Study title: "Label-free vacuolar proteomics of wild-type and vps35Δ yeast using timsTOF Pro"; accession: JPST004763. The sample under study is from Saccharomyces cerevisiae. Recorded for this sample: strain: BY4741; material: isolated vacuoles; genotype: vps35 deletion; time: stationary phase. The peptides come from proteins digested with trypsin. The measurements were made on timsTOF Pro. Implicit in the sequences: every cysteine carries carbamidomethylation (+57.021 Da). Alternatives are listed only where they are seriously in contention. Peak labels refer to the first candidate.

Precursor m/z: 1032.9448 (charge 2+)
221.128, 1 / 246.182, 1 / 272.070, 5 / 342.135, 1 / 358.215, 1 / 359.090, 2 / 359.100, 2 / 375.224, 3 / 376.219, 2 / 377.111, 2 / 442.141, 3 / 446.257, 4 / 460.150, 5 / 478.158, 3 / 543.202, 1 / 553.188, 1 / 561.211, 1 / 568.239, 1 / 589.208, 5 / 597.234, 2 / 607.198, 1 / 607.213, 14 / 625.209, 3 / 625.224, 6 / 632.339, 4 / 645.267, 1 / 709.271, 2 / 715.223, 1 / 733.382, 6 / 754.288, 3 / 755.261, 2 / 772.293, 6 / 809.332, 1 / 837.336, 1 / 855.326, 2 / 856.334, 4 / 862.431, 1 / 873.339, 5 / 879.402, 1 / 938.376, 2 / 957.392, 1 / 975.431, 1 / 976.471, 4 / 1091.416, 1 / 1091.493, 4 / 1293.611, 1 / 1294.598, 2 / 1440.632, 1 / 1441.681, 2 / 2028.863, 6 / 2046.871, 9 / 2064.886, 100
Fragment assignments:
y2 +VK: 246.182
y3 +E: 375.224
y4 +A: 446.257
y5 +W: 632.339
y6 +T: 733.382
y7 +E: 862.431
y9 +GG: 976.471
y10 +D: 1091.493
y12 +TT: 1293.611
b3 +ECS: 377.111
b4 +T: 478.158
b5 +F: 625.224
b6 +F: 772.293
b7 +T: 873.339
y16-H2O^2+: 879.402
b2-H2O: 272.070
b3-H2O: 359.100
b4-H2O: 460.150
b5-H2O: 607.213
b6-H2O: 754.288
b7-H2O: 855.326
a5: 597.234
p: 2064.886
Interpretation: ECSTFFTTDGGETWAEVK (prob. 99%)
PTMs: only the fixed ones
Chemical formula: C90H129N21O33S
Calculated mass: 2063.8782 Da
Backbone bonds with an ion: 13 of 17
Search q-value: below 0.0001
Protein match: Vacuolar protein sorting/targeting protein VPS10 (PEP1, P32319)
Taxon: Saccharomyces cerevisiae
Observed mass: 2063.875 Da
Order not shown by the fragments: E1-S3, V17-K18